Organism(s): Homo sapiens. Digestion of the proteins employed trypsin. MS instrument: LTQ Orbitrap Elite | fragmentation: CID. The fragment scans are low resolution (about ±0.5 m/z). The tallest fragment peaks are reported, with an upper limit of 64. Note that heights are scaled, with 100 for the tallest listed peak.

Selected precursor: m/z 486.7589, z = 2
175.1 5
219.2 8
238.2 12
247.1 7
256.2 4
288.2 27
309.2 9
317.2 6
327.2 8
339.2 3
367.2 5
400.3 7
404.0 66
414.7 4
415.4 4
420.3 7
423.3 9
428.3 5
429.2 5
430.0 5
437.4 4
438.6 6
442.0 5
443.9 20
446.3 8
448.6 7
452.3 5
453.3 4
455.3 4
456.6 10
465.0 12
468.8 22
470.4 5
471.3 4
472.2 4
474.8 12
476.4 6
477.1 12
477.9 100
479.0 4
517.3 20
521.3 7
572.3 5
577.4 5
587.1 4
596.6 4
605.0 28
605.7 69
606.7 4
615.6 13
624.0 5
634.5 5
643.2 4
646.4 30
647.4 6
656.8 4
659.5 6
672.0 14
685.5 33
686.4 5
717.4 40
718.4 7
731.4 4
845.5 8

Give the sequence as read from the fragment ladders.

Taking the precursor at m/z 486.7589 with its charge of 2+, we get a neutral mass of 971.503 Da.

Starting from water plus a proton (19.018), the y series reads from the C-terminus:
y1 175.1: +156.1 = R
y3 317.2: +142.1 = tentatively A + A
y4 446.3: +129.1 = E
y5 517.3: +71.0 = A
y6 646.4: +129.1 = E
y7 717.4: +71.0 = A
y8 845.5: +128.1 = K/Q
Difference between MH+ and the last y ion: 127.0 = a stretch of undetermined residues

The b series goes from the N-terminus, and its starting value is a proton (1.007):
b2 256.2: +255.2 = perhaps R + V (order unknown)
b3 327.2: +71.0 = A

These steps get as far as <gap 127.0>(K/Q)AEAE<gap 142.1>R, leaving the gaps open.

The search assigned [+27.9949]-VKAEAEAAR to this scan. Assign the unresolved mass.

127.0 = [+27.9949]-V (calculated 127.063)
142.1 = AA (calculated 142.074)
Whole peptide: calculated 971.504 Da, measured 971.503.

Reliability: highly likely, 85%
Peak labels: 477.9 [parent-H2O++] | 717.4 [y7] | 646.4 [y6] | 517.3 [y5] | 238.2 [b2-H2O] | 309.2 [b3-H2O] | 423.3 [y8++] | 446.3 [y4] | 327.2 [b3] | 845.5 [y8] | 718.4 [y7 M+1] | 317.2 [y3] | 647.4 [y6 M+1] | 175.1 [y1] | 256.2 [b2]